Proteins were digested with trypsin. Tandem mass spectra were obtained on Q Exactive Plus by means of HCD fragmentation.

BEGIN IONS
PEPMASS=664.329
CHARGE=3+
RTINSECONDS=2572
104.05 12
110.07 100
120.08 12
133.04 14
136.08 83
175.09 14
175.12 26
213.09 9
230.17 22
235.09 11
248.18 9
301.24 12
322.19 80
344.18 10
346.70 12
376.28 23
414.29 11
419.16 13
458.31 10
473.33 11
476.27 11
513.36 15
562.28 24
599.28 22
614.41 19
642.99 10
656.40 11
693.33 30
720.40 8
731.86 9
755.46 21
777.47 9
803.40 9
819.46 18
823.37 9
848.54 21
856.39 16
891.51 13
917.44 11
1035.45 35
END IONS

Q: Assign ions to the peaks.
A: 175.12 = y1+, 322.19 = y2+, 823.37 = y6+, 1035.45 = y8+, 476.27 = b2+, 720.40 = b4+, 819.46 = b5+, 656.40 = b4-CH4SO+, 755.46 = b5-CH4SO+, 301.24 = a1+, 642.99 = precursor-CH4SO+++, 104.05 = Imm-M, 110.07 = Imm-H, 120.08 = Imm-F, 230.17 = intact tag

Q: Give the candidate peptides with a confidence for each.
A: [+229.1629]-VM[+15.9949]PFVHPDEAWDFR
Est. probability: 0.99
Other contenders: -

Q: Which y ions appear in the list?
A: y1, y2, y6 and y8.